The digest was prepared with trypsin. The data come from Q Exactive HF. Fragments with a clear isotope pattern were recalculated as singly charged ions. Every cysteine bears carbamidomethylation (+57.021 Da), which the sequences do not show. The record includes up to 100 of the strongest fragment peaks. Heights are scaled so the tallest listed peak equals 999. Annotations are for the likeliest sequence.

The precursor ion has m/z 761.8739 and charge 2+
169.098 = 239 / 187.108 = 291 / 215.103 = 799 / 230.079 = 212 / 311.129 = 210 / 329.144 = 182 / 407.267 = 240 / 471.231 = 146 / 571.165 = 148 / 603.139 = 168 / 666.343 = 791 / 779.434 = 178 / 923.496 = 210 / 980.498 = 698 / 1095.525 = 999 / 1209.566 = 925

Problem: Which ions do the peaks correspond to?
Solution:
ion	m/z
y_3 +LFK	407.267
y_6 +GSD	666.343
y_7 +L	779.434
y_9 +GS	923.496
y_10 +G	980.498
y_11 +D	1095.525
y_12 +N	1209.566
b_2 +VD	215.103
a_2	187.108
int(ND)	230.079
int(DVN)	329.144

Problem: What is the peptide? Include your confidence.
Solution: VDVNDGGSLGSDLFK
Posterior probability: 0.99
Competing matches: none found